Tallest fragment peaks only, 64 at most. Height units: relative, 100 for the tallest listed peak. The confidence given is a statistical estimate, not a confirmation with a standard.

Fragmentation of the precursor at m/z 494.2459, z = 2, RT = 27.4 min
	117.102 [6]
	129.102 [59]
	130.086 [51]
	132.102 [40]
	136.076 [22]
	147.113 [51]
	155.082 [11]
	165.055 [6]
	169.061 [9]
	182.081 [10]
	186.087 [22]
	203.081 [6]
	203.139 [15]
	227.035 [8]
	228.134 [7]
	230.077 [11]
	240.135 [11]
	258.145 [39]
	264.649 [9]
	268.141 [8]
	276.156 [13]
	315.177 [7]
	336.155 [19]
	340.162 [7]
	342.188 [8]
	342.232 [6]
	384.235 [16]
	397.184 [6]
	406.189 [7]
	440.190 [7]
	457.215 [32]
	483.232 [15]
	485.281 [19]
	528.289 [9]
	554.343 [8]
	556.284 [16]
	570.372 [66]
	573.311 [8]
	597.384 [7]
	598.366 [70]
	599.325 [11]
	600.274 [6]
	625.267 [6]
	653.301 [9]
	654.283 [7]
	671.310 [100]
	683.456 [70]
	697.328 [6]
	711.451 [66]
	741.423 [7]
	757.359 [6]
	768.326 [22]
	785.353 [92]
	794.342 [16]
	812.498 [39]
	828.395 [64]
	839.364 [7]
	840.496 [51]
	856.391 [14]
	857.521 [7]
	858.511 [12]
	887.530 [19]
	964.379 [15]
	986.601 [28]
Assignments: y1 +L 132.102, y2 +A 203.139, b2 +GQ 186.087, b3 +R 342.188, b4 +D 457.215, b5 +V 556.284, b6 +D 671.310, b6++ 336.155, b7 +N 785.353, b8 +A 856.391, b2-NH3 169.061, b4-NH3 440.190, b6-H2O 653.301, b6-NH3 654.283, b7-NH3 768.326, b8-NH3 839.364, a5 528.289, a7 757.359, a8 828.395
Proposed peptides:
- GQRDVDNAL, probability 99%
Modified residues: none; Molecular formula: C39H66N14O16; Matched intensity: 35%; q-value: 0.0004; Taxon: Homo sapiens
Apparently also in the isolation window: VQRTLLEK, charge 2, m/z 493.80; its peaks: y1 147.113, b2 228.134, y2 276.156, b3 384.235, b4 485.281, b5 598.366, b6 711.451, b7 840.496, y7 887.530

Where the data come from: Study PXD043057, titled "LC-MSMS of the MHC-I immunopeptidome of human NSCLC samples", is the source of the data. organism=Homo sapiens. There was no protease digestion in this experiment. Source instrument: orbitrap.